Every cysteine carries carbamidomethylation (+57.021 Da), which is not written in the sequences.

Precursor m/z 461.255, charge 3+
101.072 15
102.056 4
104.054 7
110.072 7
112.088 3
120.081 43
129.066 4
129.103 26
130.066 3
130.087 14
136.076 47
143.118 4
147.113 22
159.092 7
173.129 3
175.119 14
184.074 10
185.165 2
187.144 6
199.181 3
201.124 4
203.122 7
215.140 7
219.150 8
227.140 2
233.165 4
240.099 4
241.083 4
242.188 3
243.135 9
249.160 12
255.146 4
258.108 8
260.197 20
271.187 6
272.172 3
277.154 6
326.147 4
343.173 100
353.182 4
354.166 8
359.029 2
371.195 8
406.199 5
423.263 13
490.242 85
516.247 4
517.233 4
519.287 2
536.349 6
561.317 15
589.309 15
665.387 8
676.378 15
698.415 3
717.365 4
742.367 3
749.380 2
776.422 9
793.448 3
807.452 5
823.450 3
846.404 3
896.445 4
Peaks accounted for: 101.07 imm(Q) | 102.06 imm(E) | 112.09 imm(R-NH3) | 120.08 imm(F) | 129.10 y(1)-H2O | 130.09 y(1)-NH3 | 136.08 imm(Y) | 147.11 y(1) | 215.14 internal-EL-CO | 240.10 internal-QE-H2O | 242.19 y(2)-H2O | 243.14 internal-EL | 249.16 internal-LY-CO | 258.11 internal-QE | 260.20 y(2) | 277.15 internal-LY | 326.15 b(3)-NH3 | 343.17 b(3) | 353.18 internal-QEL-H2O | 371.20 internal-QEL | 406.20 internal-ELY | 423.26 y(3) | 490.24 b(4) | 536.35 y(4) | 561.32 a(5) | 589.31 b(5) | 665.39 y(5) | 717.37 b(6) | 776.42 y(6)-NH3 | 793.45 y(6) | 846.40 b(7)
Best hit: RADFVQELYLK
Chance of being right: 99%
Formula: C64H100N16O18 | Theoretical neutral mass: 1380.7402 Da | Share of listed intensity explained: 76% | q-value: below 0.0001 | Protein match: ATP synthase subunit H (NCU03199, Q7SGX0) | Protein positions: 34-44 | Protein's organism: Neurospora crassa | Observed mass: 1380.743 Da | Residues whose order the peaks leave open: R1-D3

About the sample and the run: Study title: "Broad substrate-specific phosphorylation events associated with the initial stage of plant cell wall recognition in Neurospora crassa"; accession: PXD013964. The sample was prepared from Neurospora crassa. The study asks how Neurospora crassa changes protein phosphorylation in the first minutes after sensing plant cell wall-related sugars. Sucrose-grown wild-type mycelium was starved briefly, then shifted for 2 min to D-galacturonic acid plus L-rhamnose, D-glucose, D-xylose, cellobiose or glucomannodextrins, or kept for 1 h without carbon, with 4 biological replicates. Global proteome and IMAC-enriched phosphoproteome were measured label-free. Sample conditions: strain: FGSC 2489; genotype: wild type; medium: Vogel's salts, pre-grown on 2% sucrose; treatment: D-xylose; dose: 2 mM; time: 2 minute. The peptides come from proteins digested with trypsin. Mass spectrometer: Q Exactive.